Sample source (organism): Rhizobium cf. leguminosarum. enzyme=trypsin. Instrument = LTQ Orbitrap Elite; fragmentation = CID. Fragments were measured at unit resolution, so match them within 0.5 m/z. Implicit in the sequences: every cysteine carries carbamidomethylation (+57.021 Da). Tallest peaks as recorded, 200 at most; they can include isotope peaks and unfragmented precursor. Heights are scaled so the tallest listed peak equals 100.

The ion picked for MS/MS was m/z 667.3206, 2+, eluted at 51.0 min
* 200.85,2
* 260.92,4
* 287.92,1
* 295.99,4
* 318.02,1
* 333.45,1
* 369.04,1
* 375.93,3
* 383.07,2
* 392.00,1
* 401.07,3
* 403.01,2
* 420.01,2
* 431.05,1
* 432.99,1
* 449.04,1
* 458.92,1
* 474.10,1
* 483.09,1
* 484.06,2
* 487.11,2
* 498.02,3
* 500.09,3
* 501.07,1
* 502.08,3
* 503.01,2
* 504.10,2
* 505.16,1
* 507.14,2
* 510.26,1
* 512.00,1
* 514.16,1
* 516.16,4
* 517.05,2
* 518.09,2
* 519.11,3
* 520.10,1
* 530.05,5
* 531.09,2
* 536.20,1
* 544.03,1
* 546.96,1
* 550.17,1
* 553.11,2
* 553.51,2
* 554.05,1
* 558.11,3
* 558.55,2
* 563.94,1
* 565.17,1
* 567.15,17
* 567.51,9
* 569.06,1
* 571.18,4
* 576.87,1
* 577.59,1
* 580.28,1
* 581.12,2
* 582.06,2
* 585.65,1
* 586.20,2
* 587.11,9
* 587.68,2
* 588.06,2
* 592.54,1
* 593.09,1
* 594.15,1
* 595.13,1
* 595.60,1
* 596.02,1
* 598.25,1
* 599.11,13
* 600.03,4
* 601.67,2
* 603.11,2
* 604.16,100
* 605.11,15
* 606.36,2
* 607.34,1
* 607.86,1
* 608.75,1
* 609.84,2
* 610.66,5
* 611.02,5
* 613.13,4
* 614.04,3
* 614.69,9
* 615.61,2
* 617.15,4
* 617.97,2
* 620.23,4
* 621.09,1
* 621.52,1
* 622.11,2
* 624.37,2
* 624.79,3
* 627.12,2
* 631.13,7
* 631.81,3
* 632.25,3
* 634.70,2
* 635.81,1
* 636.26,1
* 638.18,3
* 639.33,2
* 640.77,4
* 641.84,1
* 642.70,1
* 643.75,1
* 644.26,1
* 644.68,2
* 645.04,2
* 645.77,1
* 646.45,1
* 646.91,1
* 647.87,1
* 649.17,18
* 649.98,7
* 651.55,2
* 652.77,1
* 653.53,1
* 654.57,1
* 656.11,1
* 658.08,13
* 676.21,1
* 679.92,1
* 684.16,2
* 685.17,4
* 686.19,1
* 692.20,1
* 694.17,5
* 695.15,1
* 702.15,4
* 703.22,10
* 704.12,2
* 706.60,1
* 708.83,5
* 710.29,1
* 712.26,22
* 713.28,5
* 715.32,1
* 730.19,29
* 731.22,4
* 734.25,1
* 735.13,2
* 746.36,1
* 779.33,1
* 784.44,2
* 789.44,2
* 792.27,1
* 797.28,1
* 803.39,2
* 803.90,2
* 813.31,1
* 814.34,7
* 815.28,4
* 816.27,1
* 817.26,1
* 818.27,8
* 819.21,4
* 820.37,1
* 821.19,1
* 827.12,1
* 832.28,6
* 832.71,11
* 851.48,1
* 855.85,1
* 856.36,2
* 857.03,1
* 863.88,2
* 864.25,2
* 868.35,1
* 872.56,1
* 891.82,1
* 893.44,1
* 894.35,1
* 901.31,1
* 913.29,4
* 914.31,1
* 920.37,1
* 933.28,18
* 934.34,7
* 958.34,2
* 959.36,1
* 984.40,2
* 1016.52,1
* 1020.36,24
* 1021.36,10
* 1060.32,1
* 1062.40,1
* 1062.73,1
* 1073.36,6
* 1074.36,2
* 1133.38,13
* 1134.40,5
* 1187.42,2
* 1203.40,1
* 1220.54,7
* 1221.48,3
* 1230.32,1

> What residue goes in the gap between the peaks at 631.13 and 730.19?
The interval measures 99.06 and matches valine (V), residue mass 99.07.

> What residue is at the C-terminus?
K, lysine.

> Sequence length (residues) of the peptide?
12 residues long.

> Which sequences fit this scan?
ISLSDDVPMDNK
Probability: 99%

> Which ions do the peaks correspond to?
ion	m/z
y5	604.16
y6	703.22
y7	818.27
y8	933.28
y9	1020.36
y10	1133.38
y10 2+	567.15
y11	1220.54
y11 2+	610.66
b4	401.07
b5	516.16
b6	631.13
b7	730.19
b10	1073.36
y5-NH3	587.11
y6-H2O	685.17
b3-H2O	295.99
b4-H2O	383.07
b6-H2O	613.13
b7-H2O	712.26
precursor-H2O 2+	658.08
b5 isotope	517.05
y5 isotope	605.11
y6-H2O isotope	686.19
y6 isotope	704.12
b7-H2O isotope	713.28
b7 isotope	731.22
y7 isotope	819.21
y8 isotope	934.34
y9 isotope	1021.36
b10 isotope	1074.36
y10 isotope	1134.40
y11 isotope	1221.48

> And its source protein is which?
Clp protease family protein (ELH90_10705, A0A7M3DTR3, Rhizobium leguminosarum), residues 132 to 143; number of other genes with the same peptide: 1.

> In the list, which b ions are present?
b4, b5, b6, b7 and b10.

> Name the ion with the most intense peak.
You are looking at y5 at m/z 604.16, which corresponds to the last 5 residues (PMDNK), charge 1+.